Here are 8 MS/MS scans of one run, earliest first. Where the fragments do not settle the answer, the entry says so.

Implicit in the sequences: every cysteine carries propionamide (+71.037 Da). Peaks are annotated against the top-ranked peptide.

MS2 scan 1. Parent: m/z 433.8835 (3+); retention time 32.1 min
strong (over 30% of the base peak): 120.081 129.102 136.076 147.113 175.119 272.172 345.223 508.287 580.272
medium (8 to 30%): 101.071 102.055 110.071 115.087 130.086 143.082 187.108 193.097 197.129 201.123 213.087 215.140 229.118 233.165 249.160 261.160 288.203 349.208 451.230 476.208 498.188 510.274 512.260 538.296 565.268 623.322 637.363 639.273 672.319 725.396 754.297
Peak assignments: none made
Best match: no reliable match
Precursor neutral mass: 1298.629 Da

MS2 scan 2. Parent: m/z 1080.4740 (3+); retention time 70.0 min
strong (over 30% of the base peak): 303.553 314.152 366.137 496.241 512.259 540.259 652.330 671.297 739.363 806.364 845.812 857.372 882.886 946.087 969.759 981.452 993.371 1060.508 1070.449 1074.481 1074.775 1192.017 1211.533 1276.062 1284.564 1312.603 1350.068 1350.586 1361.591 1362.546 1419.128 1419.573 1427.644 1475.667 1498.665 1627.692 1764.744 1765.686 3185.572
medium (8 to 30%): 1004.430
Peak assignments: 314.152: b3-18, 496.241: y4, 540.259: b5, 652.330: y6, 671.297: b6, 739.363: y7, 806.364: b13^2+, 857.372: b7, 882.886: y16^2+, 969.759: y25^3+, 981.452: y9, 1004.430: b8, 1074.481: precursor-17^3+, 1211.533: y11, 1276.062: y22-17^2+, 1284.564: y22^2+, 1312.603: y12, 1350.068: y23^2+, 1361.591: b11, 1427.644: y13, 1498.665: y14, 1627.692: y15, 1764.744: y16
Best match: MTVAHMWFDNQIHEADTTENQSGVSFDK via the M+1 peak (fair); alternatively MTVAHMWFDN[Deamidated]QIHEADTTENQSGVSFDK (speculative); alternatively MTVAHMWFDNQ[Deamidated]IHEADTTENQSGVSFDK (speculative)
Protein: Sodium/potassium-transporting ATPase subunit alpha-1 (ATP1A1, Q08DA1)
Location: 384-411
Precursor neutral mass: 3238.400 Da (M+1 peak)

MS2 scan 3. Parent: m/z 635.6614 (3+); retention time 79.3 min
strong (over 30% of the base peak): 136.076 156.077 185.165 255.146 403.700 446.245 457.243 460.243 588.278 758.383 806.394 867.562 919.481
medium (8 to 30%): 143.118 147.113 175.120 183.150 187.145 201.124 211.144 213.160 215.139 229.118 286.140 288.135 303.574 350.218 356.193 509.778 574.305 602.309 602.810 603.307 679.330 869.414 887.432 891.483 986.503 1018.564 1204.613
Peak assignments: 156.077: y1, 185.165: a2, 201.124: int TV, 213.160: b2, 229.118: int VE, 255.146: y2, 286.140: int VEG, 350.218: b3, 356.193: y3, 403.700: b7^2+, 457.243: y4, 460.243: b8^2+, 509.778: b9^2+, 574.305: b10^2+, 588.278: y5, 602.309: b5, 602.810: b11^2+, 603.307: b11^2+ iso1, 758.383: y7, 806.394: b7, 869.414: y8-18, 887.432: y8, 891.483: a8, 919.481: b8, 986.503: y9, 1204.613: b11
Best match: VIHDHFGIVEGLMTTVH (firm)
PTMs: none
Formula: C86H133N23O24S
Error: +0.5 ppm
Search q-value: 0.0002
Precursor neutral mass: 1903.962 Da

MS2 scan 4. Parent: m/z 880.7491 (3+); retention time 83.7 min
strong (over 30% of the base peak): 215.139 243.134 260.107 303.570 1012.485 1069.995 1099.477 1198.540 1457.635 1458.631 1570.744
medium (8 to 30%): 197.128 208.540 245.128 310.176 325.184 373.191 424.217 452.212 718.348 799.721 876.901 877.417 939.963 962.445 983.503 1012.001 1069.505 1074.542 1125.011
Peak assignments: 197.128: int PV, 215.139: a2, 243.134: b2, 260.107: int MQ, 310.176: y2, 325.184: int PVQ, 373.191: int IMQ, 424.217: y3, 718.348: y5, 876.901: y14-18^2+, 962.445: y7, 1012.485: y17^2+, 1069.505: y18^2+, 1099.477: y8, 1125.011: y19-17^2+, 1198.540: y9, 1458.631: y11
Best match: EIMQNGPVQAIMQ[Deamidated]VHEDFFNYK via the M+1 peak (tentative); alternatively EIMQN[Deamidated]GPVQAIMQVHEDFFNYK via the M+1 peak (speculative); alternatively EIMQNGPVQ[Deamidated]AIMQVHEDFFNYK via the M+1 peak (speculative)
Protein: Tubulointerstitial nephritis antigen (TINAG, Q3SZI1)
Location: 367-388
Precursor neutral mass: 2639.225 Da (M+1 peak)

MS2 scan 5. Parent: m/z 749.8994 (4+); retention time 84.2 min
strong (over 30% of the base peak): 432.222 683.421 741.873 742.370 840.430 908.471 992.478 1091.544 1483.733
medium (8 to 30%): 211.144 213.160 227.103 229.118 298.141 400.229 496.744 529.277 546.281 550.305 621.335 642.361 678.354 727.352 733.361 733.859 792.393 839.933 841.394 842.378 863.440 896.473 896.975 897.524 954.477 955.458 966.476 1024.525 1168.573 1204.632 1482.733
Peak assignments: 211.144: int LP, 213.160: int VI, 229.118: int DL, 432.222: b9^2+, 496.744: b10^2+, 529.277: int PAFNV, 546.281: b11^2+, 550.305: b5, 621.335: b6, 642.361: int PAFNVI, 678.354: b7, 727.352: y8, 733.361: y15-18^2+, 733.859: y15-17^2+, 742.370: y15^2+, 792.393: b8, 840.430: y17^2+, 842.378: y9, 863.440: b9, 896.975: y18^2+, 955.458: y10, 992.478: b10, 1091.544: b11, 1168.573: y12, 1204.632: b12, 1483.733: y15
Best match: HIADLAGNAEVILPVPAFNVIN[Deamidated]GGSHAGNK (fair); alternatively HIADLAGNAEVILPVPAFN[Deamidated]VINGGSHAGNK (speculative)
Too few site-determining ions to place the modification firmly.
Protein: Alpha-enolase (ENO1, Q9XSJ4)
Location: 133-162
Precursor neutral mass: 2995.568 Da

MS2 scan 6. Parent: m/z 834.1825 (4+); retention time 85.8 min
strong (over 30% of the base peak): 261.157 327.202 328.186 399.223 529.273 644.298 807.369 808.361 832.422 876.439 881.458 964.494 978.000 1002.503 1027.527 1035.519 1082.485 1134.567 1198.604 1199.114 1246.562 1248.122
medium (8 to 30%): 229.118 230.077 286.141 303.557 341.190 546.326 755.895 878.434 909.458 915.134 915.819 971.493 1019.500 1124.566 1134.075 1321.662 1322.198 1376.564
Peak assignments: 261.157: y3, 327.202: b3, 328.186: int LVD, 546.326: y6, 755.895: y15^2+, 832.422: y24^3+, 876.439: y9, 881.458: y25^3+, 909.458: y18^2+, 915.134: y26^3+, 971.493: y10-18, 978.000: y19^2+, 1002.503: y28^3+, 1027.527: y20^2+, 1035.519: y29^3+, 1134.075: y22^2+, 1134.567: y22^2+ iso1, 1198.604: y23^2+, 1199.114: y23^2+ iso1, 1248.122: y24^2+, 1321.662: y25^2+
Best match: NLVDFTFVENVVHGHILAAEHLSQDTALGGK via the M+2 peak (tentative); alternatively N[Deamidated]LVDFTFVENVVHGHILAAEHLSQDTALGGK via the M+1 peak (speculative)
A deamidated peptide is hard to tell from a heavier isotope of the unmodified one.
Protein: Sterol-4-alpha-carboxylate 3-dehydrogenase, decarboxylating (NSDHL, Q3ZBE9)
Location: 216-246
Precursor neutral mass: 3332.701 Da (M+2 peak)

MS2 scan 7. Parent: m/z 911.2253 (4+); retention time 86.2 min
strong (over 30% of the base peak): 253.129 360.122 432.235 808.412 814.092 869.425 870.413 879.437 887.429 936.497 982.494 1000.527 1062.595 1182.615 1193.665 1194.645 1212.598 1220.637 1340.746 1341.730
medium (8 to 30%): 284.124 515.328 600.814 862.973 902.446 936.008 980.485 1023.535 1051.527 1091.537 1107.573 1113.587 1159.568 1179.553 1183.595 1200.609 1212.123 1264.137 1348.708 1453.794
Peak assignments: 284.124: int PEG, 432.235: y3, 814.092: y22^3+, 869.425: b9-18, 887.429: b9, 936.008: y16^2+, 982.494: b10-18, 1000.527: b10, 1023.535: y8, 1107.573: y20^2+, 1113.587: b11, 1182.615: b12-18, 1193.665: y10, 1200.609: b12, 1212.123: y22-17^2+, 1220.637: y22^2+, 1264.137: y23^2+, 1340.746: y11, 1453.794: y12
Best match: LPSGLGCSTILSPEGSAQFAAQIFGLNNHLIWAR via the M+2 peak (good)
PTMs: only the fixed ones
Formula: C164H255N45O47S
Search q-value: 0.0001
Protein: Phosphoribosylaminoimidazole carboxylase (PAICS, F1MN04)
Location: 850-883
Precursor neutral mass: 3640.872 Da (M+2 peak)

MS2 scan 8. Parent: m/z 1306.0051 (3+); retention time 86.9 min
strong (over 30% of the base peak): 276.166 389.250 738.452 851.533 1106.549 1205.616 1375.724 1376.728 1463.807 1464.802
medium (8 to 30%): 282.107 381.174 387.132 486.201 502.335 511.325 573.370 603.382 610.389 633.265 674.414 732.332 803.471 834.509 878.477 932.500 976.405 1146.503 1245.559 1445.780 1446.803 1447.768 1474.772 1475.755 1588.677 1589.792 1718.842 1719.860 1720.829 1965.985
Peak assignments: 276.166: y2, 389.250: y3, 1106.549: b9, 1375.724: b11, 1376.728: b11 iso1, 1446.803: b12, 1589.792: y16-17, 1718.842: y17-17, 1719.860: y17-17 iso1
Best match: IFDIRFQGERLAYEISLQEAVAIYGGN[Deamidated]TPAAMLTR via the M+1 peak (speculative); alternatively IFDIRFQ[Deamidated]GERLAYEISLQEAVAIYGGNTPAAMLTR via the M+1 peak (speculative); alternatively IFDIRFQGERLAYEISLQ[Deamidated]EAVAIYGGNTPAAMLTR via the M+1 peak (speculative); alternatively IFDIRFQGERLAYEISLQEAVAIYGGNTPAAMLTR via the M+2 peak (speculative)
A deamidated peptide is hard to tell from a heavier isotope of the unmodified one.
Precursor neutral mass: 3914.993 Da (M+1 peak)

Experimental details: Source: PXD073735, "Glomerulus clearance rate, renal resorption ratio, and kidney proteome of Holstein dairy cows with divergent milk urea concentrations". Origin (species): Bos taurus. Conditions of this sample: strain: German Holstein; material: kidney cortex and medulla; medium: total mixed ration, 15% crude protein. The enzyme used for digestion was trypsin. These spectra were measured on Q Exactive HF.